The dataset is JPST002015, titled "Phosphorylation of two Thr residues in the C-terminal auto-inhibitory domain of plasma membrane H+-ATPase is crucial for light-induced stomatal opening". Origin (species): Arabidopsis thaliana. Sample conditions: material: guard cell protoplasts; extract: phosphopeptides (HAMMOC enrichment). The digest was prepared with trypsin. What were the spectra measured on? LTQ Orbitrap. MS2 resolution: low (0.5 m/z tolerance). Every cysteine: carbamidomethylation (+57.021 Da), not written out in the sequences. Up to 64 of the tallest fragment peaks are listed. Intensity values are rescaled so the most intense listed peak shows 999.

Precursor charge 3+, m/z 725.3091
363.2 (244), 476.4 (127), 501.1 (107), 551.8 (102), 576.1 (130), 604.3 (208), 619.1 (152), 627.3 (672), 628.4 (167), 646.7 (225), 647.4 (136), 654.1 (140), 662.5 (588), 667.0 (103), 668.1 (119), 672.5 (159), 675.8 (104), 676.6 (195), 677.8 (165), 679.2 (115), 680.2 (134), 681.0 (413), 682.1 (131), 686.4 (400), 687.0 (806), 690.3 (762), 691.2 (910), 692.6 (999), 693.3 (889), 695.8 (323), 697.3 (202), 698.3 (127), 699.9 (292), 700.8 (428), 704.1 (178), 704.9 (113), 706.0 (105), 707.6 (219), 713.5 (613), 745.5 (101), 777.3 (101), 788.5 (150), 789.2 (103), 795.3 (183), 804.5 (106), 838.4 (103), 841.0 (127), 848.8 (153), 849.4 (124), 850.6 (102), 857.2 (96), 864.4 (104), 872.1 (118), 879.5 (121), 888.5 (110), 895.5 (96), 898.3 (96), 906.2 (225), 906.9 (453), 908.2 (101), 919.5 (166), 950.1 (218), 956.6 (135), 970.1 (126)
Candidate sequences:
  SENTS(+79.97)PVSGNDSDLSQLSEK - 80%
  S(+79.97)ENTSPVSGNDSDLSQLSEK - 10%
  SENT(+79.97)SPVSGNDSDLSQLSEK - 10%
Neutral mass: 2172.905 Da
Matched peaks (first sequence):
  363.2 y(3)+
  476.4 y(4)+
  501.1 b(5)-H3PO4+
  604.3 y(5)+
  646.7 y(12)++
  679.2 b(6)-NH3+
  690.3 y(13)++
  691.2 y(6)+
  692.6 precursor-H3PO4+++
  697.3 b(7)-H3PO4+
  788.5 y(15)++
  795.3 b(7)+
  804.5 y(7)+
  872.1 y(16)++
  919.5 y(8)+
  950.1 b(18)++